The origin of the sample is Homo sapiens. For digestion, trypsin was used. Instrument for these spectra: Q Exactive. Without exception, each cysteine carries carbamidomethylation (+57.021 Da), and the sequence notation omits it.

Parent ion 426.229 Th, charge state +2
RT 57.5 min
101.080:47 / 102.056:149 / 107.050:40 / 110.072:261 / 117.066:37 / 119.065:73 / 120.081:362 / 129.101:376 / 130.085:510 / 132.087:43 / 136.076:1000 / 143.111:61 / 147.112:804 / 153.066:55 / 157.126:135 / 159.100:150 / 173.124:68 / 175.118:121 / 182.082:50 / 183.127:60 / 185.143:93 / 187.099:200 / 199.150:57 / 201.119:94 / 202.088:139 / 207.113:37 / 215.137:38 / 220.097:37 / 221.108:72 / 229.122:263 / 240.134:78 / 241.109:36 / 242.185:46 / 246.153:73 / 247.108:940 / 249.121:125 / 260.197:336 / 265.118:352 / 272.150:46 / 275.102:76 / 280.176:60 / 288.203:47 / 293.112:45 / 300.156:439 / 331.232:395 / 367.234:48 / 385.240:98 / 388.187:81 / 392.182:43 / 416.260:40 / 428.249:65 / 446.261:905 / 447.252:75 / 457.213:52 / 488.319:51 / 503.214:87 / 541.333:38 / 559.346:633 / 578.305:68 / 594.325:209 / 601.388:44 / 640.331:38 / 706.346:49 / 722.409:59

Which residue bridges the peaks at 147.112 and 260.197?
Observed difference: 113.085. Matching residue: leucine or isoleucine (L/I). Residue mass: 113.084.

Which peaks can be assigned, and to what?
147.112 → y1
260.197 → y2
331.232 → y3
446.261 → y4
559.346 → y5
280.176 → y5(2+)
722.409 → y6
293.112 → b2
129.101 → y1-H2O
130.085 → y1-NH3
242.185 → y2-H2O
428.249 → y4-H2O
541.333 → y5-H2O
275.102 → b2-H2O
388.187 → b3-H2O
503.214 → b4-H2O
102.056 → a1
265.118 → a2
300.156 → int LDA
392.182 → int YLD
136.076 → imm(Y)

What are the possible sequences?
EYLDAIK [99%]